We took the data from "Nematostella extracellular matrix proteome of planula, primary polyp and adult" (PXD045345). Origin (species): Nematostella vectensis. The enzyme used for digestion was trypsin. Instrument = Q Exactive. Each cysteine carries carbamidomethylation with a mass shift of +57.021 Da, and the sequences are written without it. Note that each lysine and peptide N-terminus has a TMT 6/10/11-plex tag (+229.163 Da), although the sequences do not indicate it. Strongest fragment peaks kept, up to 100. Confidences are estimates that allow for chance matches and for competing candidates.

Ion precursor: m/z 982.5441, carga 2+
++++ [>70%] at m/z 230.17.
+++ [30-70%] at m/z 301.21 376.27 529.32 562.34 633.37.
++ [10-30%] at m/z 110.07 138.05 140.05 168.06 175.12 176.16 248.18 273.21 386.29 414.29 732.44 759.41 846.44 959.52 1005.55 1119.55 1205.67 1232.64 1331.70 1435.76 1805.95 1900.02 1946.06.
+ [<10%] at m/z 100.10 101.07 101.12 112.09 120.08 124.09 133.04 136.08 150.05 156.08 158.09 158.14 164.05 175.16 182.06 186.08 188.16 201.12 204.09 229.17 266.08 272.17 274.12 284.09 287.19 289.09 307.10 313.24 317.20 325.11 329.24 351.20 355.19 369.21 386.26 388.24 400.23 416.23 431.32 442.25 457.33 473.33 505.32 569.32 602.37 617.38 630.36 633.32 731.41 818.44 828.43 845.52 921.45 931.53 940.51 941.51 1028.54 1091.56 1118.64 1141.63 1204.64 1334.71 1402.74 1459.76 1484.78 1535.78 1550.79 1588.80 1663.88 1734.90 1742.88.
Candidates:
- AIDTESLCIVAGEK | 0.99
Molecular formula: C79[13C]8H148N18[15N]2O28S
Explained intensity: 66%
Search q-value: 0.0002
Source protein: Exosome complex component RRP45 (NEMVEDRAFT_v1g106193, A7S657)
Protein's organism: Nematostella vectensis
Observed mass: 1963.074 Da
Peak annotations: 376.27 is y1 +K | 505.32 is y2 +E | 562.34 is y3 +G | 633.37 is y4 +A | 732.44 is y5 +V | 845.52 is y6 +I | 1005.55 is y7 +C | 1118.64 is y8 +L | 1205.67 is y9 +S | 1334.71 is y10 +E | 1435.76 is y11 +T | 1550.79 is y12 +D | 1663.88 is y13 +I | 301.21 is b1 +A | 414.29 is b2 +I | 529.32 is b3 +D | 630.36 is b4 +T | 759.41 is b5 +E | 846.44 is b6 +S | 959.52 is b7 +L | 1119.55 is b8 +C | 1232.64 is b9 +I | 1331.70 is b10 +V | 1402.74 is b11 +A | 1459.76 is b12 +G | 1588.80 is b13 +E | 828.43 is b6-H2O | 941.51 is b7-H2O | 273.21 is a1 | 386.29 is a2 | 602.37 is a4 | 731.41 is a5 | 818.44 is a6 | 931.53 is a7 | 1091.56 is a8 | 1204.64 is a9 | 201.12 is internal SL | 274.12 is internal LC | 133.04 is imm(C(cam)) | 230.17 is whole tag